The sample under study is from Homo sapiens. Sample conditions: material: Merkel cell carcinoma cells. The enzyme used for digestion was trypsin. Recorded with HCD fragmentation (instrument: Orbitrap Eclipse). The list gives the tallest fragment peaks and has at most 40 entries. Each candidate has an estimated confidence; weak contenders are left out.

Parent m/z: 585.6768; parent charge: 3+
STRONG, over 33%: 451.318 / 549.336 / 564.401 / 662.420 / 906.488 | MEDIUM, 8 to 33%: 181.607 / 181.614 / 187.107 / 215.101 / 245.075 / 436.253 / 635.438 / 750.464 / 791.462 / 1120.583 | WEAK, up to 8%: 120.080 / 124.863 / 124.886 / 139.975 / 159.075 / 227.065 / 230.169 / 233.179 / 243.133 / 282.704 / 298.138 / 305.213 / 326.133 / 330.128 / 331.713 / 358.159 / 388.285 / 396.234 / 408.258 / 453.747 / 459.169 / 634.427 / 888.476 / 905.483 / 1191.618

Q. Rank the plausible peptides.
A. {"[TMTpro]-MLIEDVDALK[TMTpro]": "99%"}

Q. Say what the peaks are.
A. int DV-28 = 187.107 | int DV = 215.101 | int ED-18 = 227.065 | int IE = 243.133 | int ED = 245.075 | y2^2 = 282.704 | cleaved tag = 305.213 | int DVD = 330.128 | int IED = 358.159 | a1 = 408.258 | b1 = 436.253 | y1 = 451.318 | int EDVD = 459.169 | b2 = 549.336 | y2 = 564.401 | a3 = 634.427 | y3 = 635.438 | b3 = 662.420 | y4 = 750.464 | b4 = 791.462 | b5-18 = 888.476 | b5 = 906.488 | b7 = 1120.583 | b8 = 1191.618